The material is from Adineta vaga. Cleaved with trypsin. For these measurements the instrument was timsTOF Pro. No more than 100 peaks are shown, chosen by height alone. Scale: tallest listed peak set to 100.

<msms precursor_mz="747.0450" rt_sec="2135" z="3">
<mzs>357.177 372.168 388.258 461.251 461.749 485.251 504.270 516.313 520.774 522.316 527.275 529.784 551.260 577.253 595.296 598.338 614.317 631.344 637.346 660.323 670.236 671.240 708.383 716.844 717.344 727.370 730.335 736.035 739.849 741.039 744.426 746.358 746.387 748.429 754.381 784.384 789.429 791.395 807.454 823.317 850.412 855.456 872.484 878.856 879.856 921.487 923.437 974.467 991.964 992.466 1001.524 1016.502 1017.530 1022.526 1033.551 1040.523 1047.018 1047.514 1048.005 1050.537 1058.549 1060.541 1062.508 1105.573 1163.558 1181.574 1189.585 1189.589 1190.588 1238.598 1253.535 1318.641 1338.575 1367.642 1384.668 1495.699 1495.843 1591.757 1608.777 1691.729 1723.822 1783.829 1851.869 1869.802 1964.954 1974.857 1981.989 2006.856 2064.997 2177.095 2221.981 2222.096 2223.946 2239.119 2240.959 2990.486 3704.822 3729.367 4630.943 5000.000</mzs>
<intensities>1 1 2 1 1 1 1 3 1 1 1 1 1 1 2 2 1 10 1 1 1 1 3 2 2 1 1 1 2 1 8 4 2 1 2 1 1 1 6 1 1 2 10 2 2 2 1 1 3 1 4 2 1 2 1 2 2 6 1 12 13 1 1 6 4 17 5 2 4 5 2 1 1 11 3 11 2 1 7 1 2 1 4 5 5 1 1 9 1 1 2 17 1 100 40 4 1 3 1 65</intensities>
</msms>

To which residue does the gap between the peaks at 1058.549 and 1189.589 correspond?
The spacing of 131.040 matches methionine (M), whose residue mass is 131.040.

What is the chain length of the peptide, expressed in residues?
Residues: 19.

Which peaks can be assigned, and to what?
y3 +LQK	388.258
y4 +Q	516.313
y5 +D	631.344
y6 +I	744.426
y7 +Q	872.484
y8 +E	1001.524
y9 +G	1058.549
y9++	529.784
y10 +M	1189.589
y10++	595.296
y11 +E	1318.641
y12++ +N	716.844
y16++	923.437
y17++ +H	991.964
b4	522.316
b5 +D	637.346
b6 +A	708.383
b7 +V	807.454
b8 +N	921.487
b8++	461.251
b9 +E	1050.537
b10 +M	1181.574
b11 +G	1238.598
b12 +E	1367.642
b13 +Q	1495.699
b14 +I	1608.777
b15 +D	1723.822
b16 +Q	1851.869
b17 +L	1964.954
b18++ +Q	1047.018
y5-NH3	614.317
y7-NH3	855.456
y9-H2O++	520.774
y15-H2O++	850.412
y18-NH3++	1047.514
b7-H2O	789.429
b10-H2O	1163.558
b13-NH3++	739.849
b14-NH3	1591.757
b17-NH3++	974.467
parent-H2O+++	741.039
parent	2239.119
int QID	357.177
b8++ 13C	461.749
y12++ 13C	717.344
y17++ 13C	992.466

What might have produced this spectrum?
1. KKHQDAVNEMGEQIDQLQK | 99%

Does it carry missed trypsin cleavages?
The sequence shows 2: after K1 and K2.

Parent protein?
Myosin heavy chain (EDS130_LOCUS12759, A0A814DMT6, Adineta ricciae), residues 1337 to 1355; it is shared, with other genes numbering 13.

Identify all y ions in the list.
y3, y4, y5, y6, y7, y8, y9, y10, y11, y12, y16 and y17.

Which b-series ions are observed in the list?
b4, b5, b6, b7, b8, b9, b10, b11, b12, b13, b14, b15, b16, b17 and b18.